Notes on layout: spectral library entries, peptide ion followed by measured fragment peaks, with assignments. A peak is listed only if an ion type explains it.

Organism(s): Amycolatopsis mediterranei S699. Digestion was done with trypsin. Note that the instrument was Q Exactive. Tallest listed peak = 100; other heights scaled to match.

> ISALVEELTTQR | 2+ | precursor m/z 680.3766
> 102.056=5 (imm. E)
> 157.134=14 (AL-CO internal)
> 173.128=16 (a2)
> 175.119=20 (y1)
> 183.112=26 (b2-H2O)
> 185.128=7 (AL internal)
> 185.164=7 (LV-CO internal)
> 201.124=38 (b2)
> 213.159=6 (LV internal)
> 215.139=4 (LT internal)
> 229.118=21 (VE internal)
> 244.165=5 (a3)
> 254.150=53 (b3-H2O)
> 272.161=45 (b3)
> 357.249=17 (a4)
> 371.228=17 (SALV internal)
> 385.244=16 (b4)
> 404.223=14 (y3)
> 505.274=28 (y4)
> 618.354=20 (y5)
> 747.399=29 (y6)
> 876.441=100 (y7)
> 975.509=89 (y8)
> 1088.589=25 (y9)
> 1159.614=24 (y10)
> 1246.657=17 (y11)
Est. probability: 99%

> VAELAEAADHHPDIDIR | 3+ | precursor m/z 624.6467
> 143.117=33 (a2)
> 157.134=2 (LA-CO internal)
> 171.112=44 (b2)
> 173.092=6 (AE-CO internal)
> 175.119=13 (y1)
> 185.127=3 (LA internal)
> 201.087=17 (AE internal)
> 215.138=9 (EL-CO internal)
> 243.133=3 (EL internal)
> 272.123=3 (AEA internal)
> 275.124=7 (HH internal)
> 288.202=100 (y2)
> 296.157=2 (AEL-H2O internal)
> 300.154=30 (b3)
> 314.171=7 (AEL internal)
> 326.167=2 (PDI internal)
> 413.239=3 (b4)
> 501.758=12 (y8++)
> 516.315=10 (y4)
> 594.793=2 (y10++)
> 630.307=9 (y11++)
> 685.821=3 (y12-H2O++)
> 694.834=11 (y12++)
> 721.838=2 (y13-NH3++)
> 728.391=47 (y6)
> 730.347=28 (y13++)
> 786.890=11 (y14++)
> 842.400=8 (y15-H2O++)
> 851.405=9 (y15++)
> 865.451=17 (y7)
> 886.925=7 (y16++)
> 1002.499=7 (y8)
> 1117.524=3 (y9)
Est. probability: 99%

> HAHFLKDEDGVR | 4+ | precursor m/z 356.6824
> 102.055=7 (imm. E)
> 110.071=63 (imm. H)
> 120.081=100 (imm. F)
> 158.092=13 (y1-NH3)
> 173.584=22 (b3++)
> 175.119=61 (y1)
> 181.109=12 (a2)
> 209.105=24 (b2)
> 247.119=7 (b4++)
> 274.187=16 (y2)
> 328.151=57 (b3-H2O)
> 331.208=88 (y3)
> 346.162=22 (b3)
> 401.192=7 (y7-NH3++)
> 409.701=13 (y7++)
> 416.217=6 (b7-H2O++)
> 425.221=8 (b7++)
> 446.235=31 (y4)
> 466.244=9 (y8++)
> 489.743=7 (b8++)
> 493.227=12 (b4)
> 539.779=6 (y9++)
> 557.268=10 (y5-H2O)
> 575.276=8 (y5)
> 606.312=9 (b5)
> 672.292=6 (y6-H2O)
> 690.303=25 (y6)
> 818.397=11 (y7)
Est. probability: 99%

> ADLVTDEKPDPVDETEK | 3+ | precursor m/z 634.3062
> 147.113=11 (y1)
> 159.076=9 (a2)
> 185.164=23 (LV-CO internal)
> 187.071=20 (b2)
> 201.123=12 (VT internal)
> 203.103=9 (ET-CO internal)
> 213.087=8 (PD internal)
> 213.160=8 (LV internal)
> 217.081=15 (TD internal)
> 231.097=14 (ET internal)
> 245.075=4 (DE internal)
> 258.145=14 (y2-H2O)
> 272.160=10 (a3)
> 276.154=4 (y2)
> 300.155=54 (b3)
> 346.125=17 (TDE internal)
> 371.227=4 (a4)
> 373.172=4 (DEK internal)
> 377.203=8 (y3)
> 399.222=4 (b4)
> 409.204=8 (y7++)
> 445.192=4 (VTDE internal)
> 506.244=13 (y4)
> 524.236=3 (PDPVD internal)
> 579.286=17 (y10++)
> 621.269=13 (y5)
> 643.808=11 (y11++)
> 701.323=10 (y12++)
> 742.835=9 (y13-H2O++)
> 751.846=70 (y13++)
> 792.371=3 (y14-H2O++)
> 801.382=37 (y14++)
> 817.393=64 (y7)
> 857.919=11 (y15++)
> 1011.461=4 (y9-H2O)
> 1029.474=100 (y9)
Est. probability: 99%

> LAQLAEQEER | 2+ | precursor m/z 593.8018
> 84.045=32 (imm. E-H2O)
> 86.097=68 (imm. L/I)
> 101.071=76 (imm. Q)
> 102.055=15 (imm. E)
> 157.133=29 (a2)
> 175.118=45 (y1)
> 185.128=36 (b2)
> 304.162=15 (y2)
> 313.186=45 (b3)
> 433.204=6 (y3)
> 492.740=43 (y8-H2O++)
> 561.264=29 (y4)
> 690.303=51 (y5)
> 761.338=100 (y6)
> 874.425=82 (y7)
> 985.457=19 (y8-NH3)
> 1002.477=26 (y8)
> 1073.513=8 (y9)
Est. probability: 90%